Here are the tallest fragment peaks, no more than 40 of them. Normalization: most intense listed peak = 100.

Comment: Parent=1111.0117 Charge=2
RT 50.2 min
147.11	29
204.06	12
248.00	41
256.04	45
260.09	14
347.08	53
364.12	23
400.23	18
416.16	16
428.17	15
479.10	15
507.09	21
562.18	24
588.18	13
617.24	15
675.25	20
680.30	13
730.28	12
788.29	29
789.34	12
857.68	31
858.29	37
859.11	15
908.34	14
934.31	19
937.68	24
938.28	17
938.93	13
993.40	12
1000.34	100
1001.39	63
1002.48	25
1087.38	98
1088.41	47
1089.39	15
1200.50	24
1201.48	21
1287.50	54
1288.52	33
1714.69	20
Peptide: SC[+57.0215]VC[+57.0215]PSGWSLSPDLLNC[+57.0215]LR (confident, 99%)
Chemical formula: C93H149N27O30S3 | Calculated monoisotopic mass: 2220.0126 Da | Precursor mass error: -1.7 ppm | Explained intensity: 68% | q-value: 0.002 | Protein: Low-density lipoprotein receptor-related protein 2 (LRP2, P98164) | Residues: 1724-1742 | Neutral mass: 2220.009 Da | Termini: one end was not made by the enzyme
Ion assignments:
ion	m/z
y(4)	562.18
y(5) +L	675.25
y(6) +L	788.29
y(8) +PD	1000.34
y(9) +S	1087.38
y(10) +L	1200.50
y(11) +S	1287.50
y(15)	1714.69
y(15)^2	858.29
y(16)^2 +C[+57.0215]	938.28
b(2) +SC[+57.0215]	248.00
b(3) +V	347.08
b(4) +C[+57.0215]	507.09
b(8)	934.31
b(7)-18	730.28
a(4)	479.10
y(6)+i	789.34
y(8)+i	1001.39
y(9)+i	1088.41
y(10)+i	1201.48
y(11)+i	1288.52

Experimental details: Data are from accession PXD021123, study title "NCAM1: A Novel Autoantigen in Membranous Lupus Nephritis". This sample is of Homo sapiens origin. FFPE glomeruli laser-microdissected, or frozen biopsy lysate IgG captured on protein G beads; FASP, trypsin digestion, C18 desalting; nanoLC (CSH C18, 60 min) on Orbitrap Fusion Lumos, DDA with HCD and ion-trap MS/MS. Sample details: material: frozen kidney biopsy tissue; extract: IgG co-immunoprecipitation (protein G beads). Proteins were digested with trypsin. Mass spectrometer: Orbitrap Fusion Lumos. Fragment tolerance: 0.5 m/z.